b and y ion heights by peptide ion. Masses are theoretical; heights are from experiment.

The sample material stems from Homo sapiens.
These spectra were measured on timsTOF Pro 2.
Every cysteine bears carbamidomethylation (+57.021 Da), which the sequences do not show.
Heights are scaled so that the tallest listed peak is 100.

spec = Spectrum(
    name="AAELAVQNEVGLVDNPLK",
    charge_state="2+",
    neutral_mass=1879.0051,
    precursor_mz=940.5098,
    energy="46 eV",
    MZ=[272.124, 357.250, 385.208, 456.245, 471.293, 555.314, 586.320, 683.372, 685.388, 797.415, 798.472, 855.493, 926.458, 954.562, 1025.526, 1082.548, 1083.604, 1197.647, 1325.706, 1495.812],
    rel_int=[36, 37, 37, 100, 29, 37, 29, 3, 28, 14, 50, 35, 14, 20, 24, 16, 24, 20, 29, 16],
    ann=["b3", "y3", "b4", "b5", "y4", "b6", "y5", "b7", "y6", "b8", "y7", "y8", "b9", "y9", "b10", "b11", "y10", "y11", "y12", "y14"]
)

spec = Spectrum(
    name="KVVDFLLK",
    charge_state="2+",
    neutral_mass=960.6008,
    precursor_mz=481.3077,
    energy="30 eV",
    MZ=[327.239, 373.281, 442.266, 520.349, 589.334, 635.376, 702.419, 734.445, 815.503, 833.513],
    rel_int=[80, 85, 60, 73, 7, 91, 75, 100, 68, 67],
    ann=["b3", "y3", "b4", "y4", "b5", "y5", "b6", "y6", "b7", "y7"]
)

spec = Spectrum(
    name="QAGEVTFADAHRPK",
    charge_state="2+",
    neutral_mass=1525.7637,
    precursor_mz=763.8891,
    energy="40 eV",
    MZ=[244.166, 386.167, 400.267, 537.326, 608.363, 723.390, 733.352, 794.427, 919.416, 941.495, 1042.543, 1127.512, 1141.611, 1270.654, 1327.675, 1398.712],
    rel_int=[39, 40, 51, 33, 63, 89, 52, 97, 28, 100, 51, 28, 26, 27, 31, 37],
    ann=["y2", "b4", "y3", "y4", "y5", "y6", "b7", "y7", "b9", "y8", "y9", "b11", "y10", "y11", "y12", "y13"]
)

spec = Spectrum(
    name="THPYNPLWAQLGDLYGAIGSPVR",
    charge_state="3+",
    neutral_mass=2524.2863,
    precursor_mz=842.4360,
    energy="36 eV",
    MZ=[540.767, 604.796, 628.378, 699.415, 723.391, 756.436, 823.410, 919.500, 957.018, 1009.489, 1204.632],
    rel_int=[100, 66, 56, 62, 98, 37, 48, 97, 5, 45, 51],
    ann=["b9 2+", "b10 2+", "y6", "y7", "y14 2+", "y8", "b7", "y9", "y18 2+", "b8", "y12"]
)

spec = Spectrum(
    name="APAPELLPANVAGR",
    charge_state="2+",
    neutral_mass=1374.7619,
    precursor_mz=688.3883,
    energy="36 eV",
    MZ=[579.314, 587.326, 684.379, 692.398, 797.463, 910.547, 1039.589, 1136.642, 1207.679],
    rel_int=[37, 32, 100, 55, 29, 26, 19, 21, 13],
    ann=["b6", "y6", "y7", "b7", "y8", "y9", "y10", "y11", "y12"]
)

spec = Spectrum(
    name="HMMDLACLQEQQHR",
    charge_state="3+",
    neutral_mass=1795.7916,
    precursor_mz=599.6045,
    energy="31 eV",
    MZ=[515.174, 568.295, 628.258, 697.338, 699.295, 825.396, 859.326, 938.480],
    rel_int=[57, 49, 31, 76, 100, 60, 54, 70],
    ann=["b4", "y4", "b5", "y5", "b6", "y6", "b7", "y7"]
)

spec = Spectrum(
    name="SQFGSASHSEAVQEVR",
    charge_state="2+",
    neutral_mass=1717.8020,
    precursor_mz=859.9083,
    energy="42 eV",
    MZ=[216.098, 403.230, 507.220, 531.289, 578.257, 630.357, 701.394, 802.348, 830.437, 889.380, 917.469, 1054.528, 1089.460, 1141.560, 1299.629, 1316.587],
    rel_int=[100, 14, 82, 39, 39, 49, 27, 32, 83, 43, 40, 40, 30, 39, 22, 26],
    ann=["b2", "y3", "b5", "y4", "b6", "y5", "y6", "b8", "y7", "b9", "y8", "y9", "b11", "y10", "y12", "b13"]
)

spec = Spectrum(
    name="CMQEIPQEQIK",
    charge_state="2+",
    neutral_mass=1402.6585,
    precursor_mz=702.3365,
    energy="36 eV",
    MZ=[292.078, 388.255, 420.137, 517.298, 549.180, 662.264, 742.409, 855.493, 984.536, 1112.595, 1144.476, 1243.635],
    rel_int=[58, 32, 53, 49, 44, 45, 100, 48, 40, 30, 22, 16],
    ann=["b2", "y3", "b3", "y4", "b4", "b5", "y6", "y7", "y8", "y9", "b9", "y10"]
)

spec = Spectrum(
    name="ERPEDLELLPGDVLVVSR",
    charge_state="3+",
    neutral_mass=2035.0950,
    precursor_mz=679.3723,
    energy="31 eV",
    MZ=[435.204, 460.288, 471.274, 491.746, 512.246, 527.816, 573.372, 627.273, 672.440, 732.372, 740.357, 787.467, 788.914, 844.489, 869.400, 941.541, 982.484, 1054.625, 1095.568, 1167.710],
    rel_int=[38, 20, 100, 37, 23, 15, 35, 21, 23, 23, 22, 15, 6, 19, 48, 48, 14, 11, 10, 10],
    ann=["b7 2+", "y4", "y9 2+", "b8 2+", "b4", "y10 2+", "y5", "b5", "y6", "b13 2+", "b6", "y7", "b14 2+", "y8", "b7", "y9", "b8", "y10", "b9", "y11"]
)

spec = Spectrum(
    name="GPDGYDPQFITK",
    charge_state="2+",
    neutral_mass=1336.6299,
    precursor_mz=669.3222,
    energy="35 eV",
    MZ=[327.130, 361.245, 490.193, 508.313, 605.220, 636.372, 733.424, 830.332, 848.451, 977.400, 1011.515, 1068.536, 1183.563],
    rel_int=[37, 75, 100, 87, 68, 41, 70, 49, 80, 50, 34, 5, 54],
    ann=["b4", "y3", "b5", "y4", "b6", "y5", "y6", "b8", "y7", "b9", "y8", "y9", "y10"]
)

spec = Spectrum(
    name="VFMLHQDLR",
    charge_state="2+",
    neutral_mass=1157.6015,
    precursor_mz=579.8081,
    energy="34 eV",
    MZ=[247.144, 288.203, 403.230, 531.289, 668.347, 756.386, 781.432, 871.413, 912.472, 1059.540],
    rel_int=[27, 42, 32, 71, 100, 16, 45, 31, 31, 15],
    ann=["b2", "y2", "y3", "y4", "y5", "b6", "y6", "b7", "y7", "y8"]
)

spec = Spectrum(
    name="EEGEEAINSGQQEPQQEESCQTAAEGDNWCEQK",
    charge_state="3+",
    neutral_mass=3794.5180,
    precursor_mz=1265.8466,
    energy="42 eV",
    MZ=[275.171, 404.214, 445.157, 574.199, 654.270, 750.324, 758.320, 872.363, 892.354, 956.875, 959.395, 1036.415, 1144.475, 1197.982, 1236.495, 1262.503, 1326.532, 1401.576, 1408.580, 1462.588],
    rel_int=[100, 54, 33, 9, 43, 55, 47, 42, 41, 32, 22, 86, 12, 35, 43, 26, 30, 25, 25, 28],
    ann=["y2", "y3", "b4", "b5", "y11 2+", "y5", "b7", "b8", "y15 2+", "y16 2+", "b9", "y8", "b11", "y20 2+", "y10", "y21 2+", "y22 2+", "b13", "y12", "y25 2+"]
)

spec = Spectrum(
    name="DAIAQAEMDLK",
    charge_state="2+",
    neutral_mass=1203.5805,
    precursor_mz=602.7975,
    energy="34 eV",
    MZ=[260.197, 371.193, 375.224, 506.264, 570.288, 635.307, 706.344, 834.403, 905.440, 1018.524],
    rel_int=[63, 31, 62, 45, 49, 70, 53, 100, 87, 38],
    ann=["y2", "b4", "y3", "y4", "b6", "y5", "y6", "y7", "y8", "y9"]
)